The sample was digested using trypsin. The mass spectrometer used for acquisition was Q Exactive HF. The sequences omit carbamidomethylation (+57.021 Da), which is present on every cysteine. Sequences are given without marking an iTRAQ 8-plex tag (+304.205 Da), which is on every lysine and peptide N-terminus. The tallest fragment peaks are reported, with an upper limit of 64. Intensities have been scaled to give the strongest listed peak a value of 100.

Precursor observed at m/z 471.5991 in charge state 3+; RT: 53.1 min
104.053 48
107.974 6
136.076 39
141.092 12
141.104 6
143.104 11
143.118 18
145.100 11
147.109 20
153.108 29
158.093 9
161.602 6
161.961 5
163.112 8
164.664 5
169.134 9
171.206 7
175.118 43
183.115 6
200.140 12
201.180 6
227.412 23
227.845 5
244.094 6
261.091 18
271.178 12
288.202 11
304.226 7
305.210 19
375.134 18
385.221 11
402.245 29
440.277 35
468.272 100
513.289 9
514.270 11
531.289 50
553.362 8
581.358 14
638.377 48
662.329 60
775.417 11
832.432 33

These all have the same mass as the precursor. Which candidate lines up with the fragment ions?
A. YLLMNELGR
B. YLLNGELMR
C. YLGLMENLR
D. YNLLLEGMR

Answer: C
Totals of matched b and y ions: 4 for A, 4 for B, 10 for C and 2 for D.

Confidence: secure, 99%
Ion assignments: 175.118 y(1), 288.202 y(2), 402.245 y(3), 531.289 y(4), 662.329 y(5), 775.417 y(6), 832.432 y(7), 468.272 b(1), 581.358 b(2), 638.377 b(3), 158.093 y(1)-NH3, 271.178 y(2)-NH3, 385.221 y(3)-NH3, 440.277 a(1), 553.362 a(2), 244.094 int. EN, 261.091 int. ME, 375.134 int. MEN, 104.053 imm(M), 136.076 imm(Y), 305.210 cleaved tag